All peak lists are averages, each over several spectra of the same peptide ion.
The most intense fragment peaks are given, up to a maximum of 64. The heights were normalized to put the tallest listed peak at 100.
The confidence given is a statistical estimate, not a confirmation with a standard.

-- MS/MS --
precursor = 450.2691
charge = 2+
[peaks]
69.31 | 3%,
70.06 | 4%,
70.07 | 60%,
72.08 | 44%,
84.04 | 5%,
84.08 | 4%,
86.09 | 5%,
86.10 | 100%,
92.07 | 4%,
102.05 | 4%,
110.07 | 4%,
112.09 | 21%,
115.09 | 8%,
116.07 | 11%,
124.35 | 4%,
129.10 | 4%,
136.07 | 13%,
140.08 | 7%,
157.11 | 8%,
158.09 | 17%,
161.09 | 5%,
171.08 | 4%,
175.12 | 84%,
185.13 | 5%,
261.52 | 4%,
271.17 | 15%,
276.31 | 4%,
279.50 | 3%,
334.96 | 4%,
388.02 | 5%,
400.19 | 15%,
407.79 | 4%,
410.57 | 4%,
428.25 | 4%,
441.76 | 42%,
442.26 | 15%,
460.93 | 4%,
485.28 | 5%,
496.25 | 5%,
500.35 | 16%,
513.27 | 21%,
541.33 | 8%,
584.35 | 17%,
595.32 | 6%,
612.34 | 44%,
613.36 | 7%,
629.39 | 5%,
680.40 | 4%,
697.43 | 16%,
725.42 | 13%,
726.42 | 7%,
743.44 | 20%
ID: SSIVIQPR
Probability: 75%
Peak annotations: y1 at 175.12; y3 at 400.19; y4 at 513.27; y5 at 612.34; b5 at 500.35; y1-NH3 at 158.09; y4-NH3 at 496.25; y5-NH3 at 595.32; a7 at 697.43; y6 or b7 at 725.42; imm P at 70.07; imm V at 72.08; imm L/I at 86.10; y5 isotope at 613.36

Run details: The sample originates from Mus musculus. The peptide ions were fragmented by HCD. Fragment tolerance: 0.5 m/z.